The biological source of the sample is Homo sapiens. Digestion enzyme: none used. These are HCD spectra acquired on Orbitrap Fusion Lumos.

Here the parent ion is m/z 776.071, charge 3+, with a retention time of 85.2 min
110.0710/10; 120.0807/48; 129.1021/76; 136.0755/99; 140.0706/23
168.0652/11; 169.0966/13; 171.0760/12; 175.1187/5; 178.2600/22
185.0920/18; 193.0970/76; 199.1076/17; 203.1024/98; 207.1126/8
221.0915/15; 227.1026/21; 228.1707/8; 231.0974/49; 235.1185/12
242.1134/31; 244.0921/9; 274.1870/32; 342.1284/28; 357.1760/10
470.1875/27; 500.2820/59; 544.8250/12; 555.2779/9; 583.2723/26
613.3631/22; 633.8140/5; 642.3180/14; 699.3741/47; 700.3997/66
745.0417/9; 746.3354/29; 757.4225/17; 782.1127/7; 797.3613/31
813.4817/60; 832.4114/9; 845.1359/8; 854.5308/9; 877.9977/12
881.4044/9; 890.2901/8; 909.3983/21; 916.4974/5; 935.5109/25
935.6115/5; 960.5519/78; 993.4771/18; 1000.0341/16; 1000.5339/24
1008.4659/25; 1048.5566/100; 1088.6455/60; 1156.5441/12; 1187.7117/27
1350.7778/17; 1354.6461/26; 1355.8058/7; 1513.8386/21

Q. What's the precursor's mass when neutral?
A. Evaluating 3 × (m/z − 1.00728) gives 2325.191 Da.

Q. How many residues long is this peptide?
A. 19 residues.

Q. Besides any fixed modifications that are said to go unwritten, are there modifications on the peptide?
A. None.

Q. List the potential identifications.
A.
#1 TEPEDQLYYVKFLSLPEVR (0.99)

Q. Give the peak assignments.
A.
120.0807 Imm-F
136.0755 Imm-Y
175.1187 y1
199.1076 int EP-28
203.1024 a2
227.1026 int EP
228.1707 int VK
231.0974 b2
244.0921 int DQ
274.1870 y2
342.1284 int PED
357.1760 int DQL
470.1875 int PEDQ
500.2820 y4
544.8250 y9^2+
583.2723 int PEDQL
613.3631 y5
699.3741 y17^3+
700.3997 y6
746.3354 int PEDQLY
757.4225 y12^2+
813.4817 y7
877.9977 y14^2+
935.5109 y15^2+
960.5519 y8
1000.0341 y16^2+
1000.5339 y16^2+ isotope
1048.5566 y17^2+
1088.6455 y9
1187.7117 y10
1350.7778 y11
1513.8386 y12